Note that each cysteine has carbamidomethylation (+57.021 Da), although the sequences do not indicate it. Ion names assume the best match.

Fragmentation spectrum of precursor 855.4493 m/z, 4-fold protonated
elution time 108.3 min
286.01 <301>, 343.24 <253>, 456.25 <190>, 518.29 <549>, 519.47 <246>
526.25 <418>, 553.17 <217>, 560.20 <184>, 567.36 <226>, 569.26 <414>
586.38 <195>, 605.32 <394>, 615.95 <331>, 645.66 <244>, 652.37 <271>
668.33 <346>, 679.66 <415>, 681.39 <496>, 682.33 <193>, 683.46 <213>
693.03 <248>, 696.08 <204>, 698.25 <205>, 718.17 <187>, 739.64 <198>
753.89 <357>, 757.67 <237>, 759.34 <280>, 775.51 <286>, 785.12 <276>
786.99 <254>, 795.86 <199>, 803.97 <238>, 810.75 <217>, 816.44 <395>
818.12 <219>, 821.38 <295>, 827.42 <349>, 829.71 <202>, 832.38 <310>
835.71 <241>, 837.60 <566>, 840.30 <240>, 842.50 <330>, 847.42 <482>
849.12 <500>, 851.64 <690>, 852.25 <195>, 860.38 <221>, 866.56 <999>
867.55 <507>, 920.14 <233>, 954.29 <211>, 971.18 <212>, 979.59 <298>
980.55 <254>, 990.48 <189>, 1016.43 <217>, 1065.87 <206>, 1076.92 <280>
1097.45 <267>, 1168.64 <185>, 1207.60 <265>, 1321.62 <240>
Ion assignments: [(518.29, "y5"), (681.39, "y6 +Y"), (1207.60, "y12"), (1321.62, "y13 +N"), (718.17, "y14²⁺ +I"), (818.12, "y16²⁺ +TV"), (866.56, "y17²⁺ +P"), (605.32, "b6"), (775.51, "b8 +VA"), (343.24, "y3-NH3"), (835.71, "b17-H2O²⁺"), (519.47, "y5 iso1"), (682.33, "y6 iso1")]
Assignment: TTTTSLVATLLDAGNLDPTVINGGIIN(deam)AYGTNAR 0.45; or TTTTSLVATLLDAGNLDPTVIN(deam)GGIINAYGTNAR 0.35
The peaks do not settle the modification site.

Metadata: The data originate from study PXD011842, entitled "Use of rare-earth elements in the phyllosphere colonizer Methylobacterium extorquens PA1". The sample was taken from Methylorubrum extorquens PA1. Recorded for this sample: strain: PA1; material: bacterial cells. Peptides were generated by digestion with trypsin. Peptides were fragmented with HCD and the spectra were recorded on Orbitrap Fusion. Expect fragment mass errors of up to 0.5 m/z.